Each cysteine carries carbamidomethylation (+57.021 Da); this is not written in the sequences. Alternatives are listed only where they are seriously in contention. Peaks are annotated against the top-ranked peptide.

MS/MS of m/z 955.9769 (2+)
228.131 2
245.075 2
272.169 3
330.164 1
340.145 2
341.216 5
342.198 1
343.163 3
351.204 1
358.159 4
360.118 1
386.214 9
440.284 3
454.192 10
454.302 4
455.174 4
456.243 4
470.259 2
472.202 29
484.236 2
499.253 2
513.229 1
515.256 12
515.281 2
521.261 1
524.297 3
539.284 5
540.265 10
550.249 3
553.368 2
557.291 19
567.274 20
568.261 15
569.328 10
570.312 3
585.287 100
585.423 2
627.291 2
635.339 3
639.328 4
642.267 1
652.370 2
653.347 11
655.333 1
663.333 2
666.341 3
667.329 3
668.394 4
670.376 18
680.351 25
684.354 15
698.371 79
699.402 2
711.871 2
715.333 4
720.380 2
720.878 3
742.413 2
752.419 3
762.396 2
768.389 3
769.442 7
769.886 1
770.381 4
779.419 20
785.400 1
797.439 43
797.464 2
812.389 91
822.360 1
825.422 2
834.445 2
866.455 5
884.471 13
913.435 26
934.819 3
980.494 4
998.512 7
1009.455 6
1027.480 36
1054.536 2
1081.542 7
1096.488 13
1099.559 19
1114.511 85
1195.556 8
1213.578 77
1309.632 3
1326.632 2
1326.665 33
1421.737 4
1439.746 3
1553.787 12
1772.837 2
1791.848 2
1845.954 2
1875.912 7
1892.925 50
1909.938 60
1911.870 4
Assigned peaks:
mz,ion
272.169,y2+ +PR
386.214,y3+ +N
515.256,y4+ +E
715.333,y6+ +EA
812.389,y7+ +P
913.435,y8+ +T
1027.480,y9+ +N
1114.511,y10+ +S
1213.578,y11+ +V
1326.665,y12+ +I
1439.746,y13+ +L
720.380,y13++
1553.787,y14+ +N
245.075,b2+ +ED
358.159,b3+ +I
472.202,b4+ +N
585.287,b5+ +L
698.371,b6+ +I
797.439,b7+ +V
884.471,b8+ +S
998.512,b9+ +N
1099.559,b10+ +T
1309.632,y12-NH3+
1421.737,y13-H2O+
768.389,y14-H2O++
825.422,y15-NH3++
454.192,b4-H2O+
455.174,b4-NH3+
567.274,b5-H2O+
568.261,b5-NH3+
866.455,b8-H2O+
980.494,b9-H2O+
1081.542,b10-H2O+
330.164,a3+
557.291,a5+
670.376,a6+
769.442,a7+
341.216,internal-INL
343.163,internal-DIN
440.284,internal-NLIV
454.302,internal-INLI
456.243,internal-DINL
720.878,y13++ M+1
Candidates, best first:
- EDINLIVSNTPEAENPR | very high, 99%
Formula: C80H131N23O31
Calculated monoisotopic mass: 1909.9381 Da
Share of listed intensity explained: 71%
Bond coverage: 13 of 16
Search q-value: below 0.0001
Observed mass: 1909.939 Da
Order not shown by the fragments: E1-D2, E12-A13, P16-R17

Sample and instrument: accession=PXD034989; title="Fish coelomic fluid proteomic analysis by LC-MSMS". Digest: trypsin. Instrument used: timsTOF Pro.